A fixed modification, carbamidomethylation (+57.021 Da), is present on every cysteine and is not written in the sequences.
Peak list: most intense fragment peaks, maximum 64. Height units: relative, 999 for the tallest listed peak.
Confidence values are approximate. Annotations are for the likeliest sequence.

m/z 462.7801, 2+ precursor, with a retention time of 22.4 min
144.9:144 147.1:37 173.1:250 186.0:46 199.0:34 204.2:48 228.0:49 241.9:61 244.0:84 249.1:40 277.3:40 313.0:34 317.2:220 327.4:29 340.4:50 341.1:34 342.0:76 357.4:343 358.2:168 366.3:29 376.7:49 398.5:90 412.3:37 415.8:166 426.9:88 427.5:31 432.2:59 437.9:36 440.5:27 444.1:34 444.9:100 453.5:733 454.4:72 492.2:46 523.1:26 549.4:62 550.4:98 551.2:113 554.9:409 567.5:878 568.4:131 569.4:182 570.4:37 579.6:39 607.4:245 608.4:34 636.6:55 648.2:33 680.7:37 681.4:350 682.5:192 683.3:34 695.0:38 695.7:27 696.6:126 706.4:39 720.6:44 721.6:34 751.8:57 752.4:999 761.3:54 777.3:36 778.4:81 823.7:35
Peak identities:
| m/z | ion |
|---|---|
| 147.1 | y1+ |
| 357.4 | y3+ |
| 567.5 | y5+ |
| 681.4 | y6+ |
| 752.4 | y7+ |
| 173.1 | b2+ |
| 244.0 | b3+ |
| 778.4 | b8+ |
| 551.2 | b6-NH3+ |
| 144.9 | a2+ |
| 550.4 | b6-H2O+ or y5-NH3+ |
| 453.5 | precursor-H2O++ |
| 682.5 | y6+ 13C |
Proposed sequence: TAANPLPIK (0.99)
Chemical formula: C42H73N11O12 | Precursor mass error: +1.8 ppm | Explained intensity: 54% | Backbone bonds with an ion: 5 of 8 | Residues whose order the peaks leave open: T1-A2, P5-L6, P7-I8

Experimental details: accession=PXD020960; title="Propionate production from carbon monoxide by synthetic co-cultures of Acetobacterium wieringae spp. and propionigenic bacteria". The study covers Acetobacterium wieringae and Anaerotignum neopropionicum DSM 3847. Experimental condition: strain: Acetobacterium wieringae strain JM + Anaerotignum neopropionicum DSM 3847; material: cell pellet; treatment: carbon monoxide with 20 mM acetate; medium: basal medium with 1 mM formate, 0.1 g/L yeast extract, 20 mM acetate, CO/N2/CO2 (50:30:20) headspace; time: day 15; extract: SDS lysate, in-gel trypsin digest; fraction: gel slice 2. Peptides were produced with trypsin as the protease. Instrument = LTQ Orbitrap; fragmentation = CID. The fragment scans are low resolution (about ±0.5 m/z).